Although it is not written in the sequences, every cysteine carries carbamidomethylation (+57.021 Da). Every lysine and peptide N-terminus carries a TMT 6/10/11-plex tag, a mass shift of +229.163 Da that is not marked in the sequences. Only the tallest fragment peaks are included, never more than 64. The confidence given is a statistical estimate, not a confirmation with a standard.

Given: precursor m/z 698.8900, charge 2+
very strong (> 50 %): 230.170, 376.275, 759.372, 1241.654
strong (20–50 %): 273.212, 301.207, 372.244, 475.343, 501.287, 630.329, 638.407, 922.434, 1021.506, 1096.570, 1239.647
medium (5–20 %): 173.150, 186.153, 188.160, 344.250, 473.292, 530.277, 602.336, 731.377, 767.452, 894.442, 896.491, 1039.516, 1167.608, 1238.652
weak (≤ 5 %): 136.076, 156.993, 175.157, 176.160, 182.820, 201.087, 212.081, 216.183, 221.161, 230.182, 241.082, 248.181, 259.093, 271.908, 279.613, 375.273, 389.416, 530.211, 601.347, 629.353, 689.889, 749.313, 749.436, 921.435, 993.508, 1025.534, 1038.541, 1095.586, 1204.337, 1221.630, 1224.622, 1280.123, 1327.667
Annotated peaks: [(376.275, "y1 +K"), (475.343, "y2 +V"), (638.407, "y3 +Y"), (767.452, "y4 +E"), (896.491, "y5 +E"), (1025.534, "y6 +Q(deam)"), (1096.570, "y7 +A"), (301.207, "b1 +A"), (372.244, "b2 +A"), (501.287, "b3 +Q(deam)"), (630.329, "b4 +E"), (759.372, "b5 +E"), (922.434, "b6 +Y"), (1021.506, "b7 +V"), (749.436, "y4-H2O"), (273.212, "a1"), (344.250, "a2"), (473.292, "a3"), (602.336, "a4"), (731.377, "a5"), (894.442, "a6"), (993.508, "a7"), (689.889, "precursor-H2O 2+"), (201.087, "AQ(deam) internal"), (241.082, "Q(deam)E-H2O internal"), (259.093, "Q(deam)E internal"), (136.076, "immonium Y"), (230.170, "intact tag")]
Shortlist:
#1 AAQ(deam)EEYVK (prob. 99%)
Elemental formula: C57[13C]8H103N11[15N]2O20 | Monoisotopic mass: 1395.7651 Da | Error: +0.2 ppm | Share of listed intensity explained: 74% | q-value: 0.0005 | Protein match: Fructose-bisphosphate aldolase A (ALDOA, P04075) | Taxon: Homo sapiens | Measured neutral mass: 1395.765 Da | Order not shown by the fragments: none

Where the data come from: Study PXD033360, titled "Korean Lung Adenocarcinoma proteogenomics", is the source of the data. The material is from Homo sapiens. Sample details: material: lung tissue; clinical group: never-smoker lung adenocarcinoma without EGFR or ALK alteration; extract: tryptic peptides, high-pH reversed-phase fraction, global proteome; fraction: 14. Cleaved with trypsin. MS2 spectra: HCD, acquired on Q Exactive.